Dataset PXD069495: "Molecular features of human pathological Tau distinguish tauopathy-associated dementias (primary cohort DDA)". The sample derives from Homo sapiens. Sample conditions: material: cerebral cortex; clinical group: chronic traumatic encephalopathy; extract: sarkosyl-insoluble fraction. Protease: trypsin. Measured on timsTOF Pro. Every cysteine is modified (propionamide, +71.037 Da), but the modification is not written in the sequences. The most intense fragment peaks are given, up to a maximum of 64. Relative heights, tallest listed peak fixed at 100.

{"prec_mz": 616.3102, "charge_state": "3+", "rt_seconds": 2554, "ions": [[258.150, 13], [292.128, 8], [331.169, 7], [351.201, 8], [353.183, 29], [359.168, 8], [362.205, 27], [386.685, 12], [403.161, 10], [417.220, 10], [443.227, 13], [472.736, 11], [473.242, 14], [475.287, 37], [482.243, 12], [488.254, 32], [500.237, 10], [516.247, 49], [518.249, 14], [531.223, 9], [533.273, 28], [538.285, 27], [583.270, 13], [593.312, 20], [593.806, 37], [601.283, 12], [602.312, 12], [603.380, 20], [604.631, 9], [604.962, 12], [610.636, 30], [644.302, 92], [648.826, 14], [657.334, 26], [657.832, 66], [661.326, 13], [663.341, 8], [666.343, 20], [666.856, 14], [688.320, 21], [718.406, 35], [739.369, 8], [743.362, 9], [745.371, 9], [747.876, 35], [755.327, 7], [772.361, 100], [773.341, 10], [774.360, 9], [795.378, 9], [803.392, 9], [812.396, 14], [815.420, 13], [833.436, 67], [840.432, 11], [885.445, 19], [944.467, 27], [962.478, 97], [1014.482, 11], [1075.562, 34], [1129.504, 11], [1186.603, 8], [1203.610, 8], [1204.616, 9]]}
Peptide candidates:
#1 QLE(-h2o)YQQLEDDKLSQK [fairly high]
Mods: dehydration on E3
Bond coverage: 11 of 14
From protein: Band 4.1-like protein 3 (EPB41L3, Q9Y2J2)
Species: Homo sapiens
Neutral mass: 1845.909 Da
Labelled peaks: {"b6": 772.36, "y8": 962.48, "b5": 644.30, "y7": 833.44, "y11-NH3++": 657.83, "b4": 516.25, "y4": 475.29, "y10-NH3++": 593.81, "y6": 718.41, "y12++": 747.88, "y9": 1075.56, "parent-NH3+++": 610.64, "b3": 353.18, "internal-YQQL": 533.27, "y9++": 538.29, "y8-H2O": 944.47, "y3": 362.21, "y11-H2O++": 657.33, "y11++": 666.34, "y5": 603.38, "y10-H2O++": 593.31, "b7": 885.45, "y7-H2O": 815.42, "y10++": 602.31, "b9": 1129.50, "b8": 1014.48, "y8-H2O++": 472.74, "y7++": 417.22, "internal-E(-h2o)YQ": 403.16, "y13++": 803.39, "y10 isotope": 1204.62, "b12++": 743.36, "internal-E(-h2o)YQQ": 531.22, "y12-NH3++": 739.37, "internal-YQ": 292.13, "y10-NH3": 1186.60, "y10": 1203.61, "b6-NH3": 755.33}